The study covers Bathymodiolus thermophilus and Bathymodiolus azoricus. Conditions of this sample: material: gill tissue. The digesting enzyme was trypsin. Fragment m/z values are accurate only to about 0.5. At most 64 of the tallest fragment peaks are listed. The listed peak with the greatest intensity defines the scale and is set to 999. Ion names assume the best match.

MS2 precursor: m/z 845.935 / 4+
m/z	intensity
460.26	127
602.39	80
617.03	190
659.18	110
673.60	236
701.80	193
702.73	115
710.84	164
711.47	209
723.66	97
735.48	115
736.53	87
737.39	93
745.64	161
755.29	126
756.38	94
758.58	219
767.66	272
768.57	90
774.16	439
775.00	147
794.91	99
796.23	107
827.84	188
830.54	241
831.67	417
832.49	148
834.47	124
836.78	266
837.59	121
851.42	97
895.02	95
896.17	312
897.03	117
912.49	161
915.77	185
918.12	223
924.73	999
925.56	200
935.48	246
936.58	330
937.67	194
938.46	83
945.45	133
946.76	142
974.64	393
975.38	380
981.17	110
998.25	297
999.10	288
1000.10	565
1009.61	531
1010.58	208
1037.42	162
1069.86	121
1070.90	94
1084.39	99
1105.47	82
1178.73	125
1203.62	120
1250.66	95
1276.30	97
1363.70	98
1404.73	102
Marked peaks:
924.73: y17^2
1009.61: y19^2
774.16: y14^2
831.67: y15^2
974.64: b27^3
896.17: y16^2
767.66: b14^2
830.54: y7
918.12: b17^2
710.84: b13^2
745.64: y13^2
912.49: y8-NH3 or y25^3
946.76: b18^2
945.45: y26^3
460.26: y4
981.17: y18^2
796.23: b15^2
1404.73: b26^2
1363.70: b12
851.42: b16-H2O^2 or b24^3
1276.30: b24^2
1250.66: b11
Best candidate: IGTIYVYTHDSIGLGEDGPTHQPVEQLATIR
Estimated probability: 99%
Bond coverage: 12 of 30